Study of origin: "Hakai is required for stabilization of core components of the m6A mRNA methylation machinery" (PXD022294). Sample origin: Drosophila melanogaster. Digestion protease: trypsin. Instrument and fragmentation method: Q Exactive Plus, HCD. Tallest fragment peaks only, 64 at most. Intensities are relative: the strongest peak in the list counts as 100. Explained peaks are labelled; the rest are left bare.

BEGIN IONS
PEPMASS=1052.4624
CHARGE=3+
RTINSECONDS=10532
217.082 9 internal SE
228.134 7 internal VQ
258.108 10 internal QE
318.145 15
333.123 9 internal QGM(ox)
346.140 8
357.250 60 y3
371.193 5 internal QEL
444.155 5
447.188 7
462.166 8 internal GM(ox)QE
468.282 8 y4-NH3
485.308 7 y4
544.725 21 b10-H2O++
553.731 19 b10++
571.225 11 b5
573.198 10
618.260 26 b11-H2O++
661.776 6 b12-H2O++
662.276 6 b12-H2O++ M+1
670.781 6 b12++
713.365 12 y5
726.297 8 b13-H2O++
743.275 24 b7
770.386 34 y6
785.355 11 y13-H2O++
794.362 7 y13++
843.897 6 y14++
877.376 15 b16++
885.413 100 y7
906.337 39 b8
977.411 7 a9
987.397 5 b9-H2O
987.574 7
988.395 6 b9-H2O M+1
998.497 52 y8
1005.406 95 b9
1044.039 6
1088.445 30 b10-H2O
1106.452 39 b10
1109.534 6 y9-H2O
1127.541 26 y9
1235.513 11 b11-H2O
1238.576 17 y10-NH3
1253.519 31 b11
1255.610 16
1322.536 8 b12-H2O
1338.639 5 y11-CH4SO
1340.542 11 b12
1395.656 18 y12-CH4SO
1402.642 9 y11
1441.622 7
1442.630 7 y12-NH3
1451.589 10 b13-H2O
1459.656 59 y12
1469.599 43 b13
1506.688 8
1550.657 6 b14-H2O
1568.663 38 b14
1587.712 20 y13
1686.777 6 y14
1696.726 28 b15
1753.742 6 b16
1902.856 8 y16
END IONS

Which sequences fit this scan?
HGFNDGDYVTFSEVQGM(ox)QELN(deam)GC(nem)QPLK (0.99)

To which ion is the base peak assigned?
The m/z 885.413 peak is y7, meaning the last 7 residues (NGCQPLK), charge 1+.

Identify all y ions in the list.
y3, y4, y5, y6, y7, y8, y9, y11, y12, y13, y14 and y16.

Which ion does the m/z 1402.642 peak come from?
At m/z 1402.642 the ion is y11, which denotes the last 11 residues (MQELNGCQPLK), charge 1+.

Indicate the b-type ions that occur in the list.
b5, b7, b8, b9, b10, b11, b12, b13, b14, b15 and b16.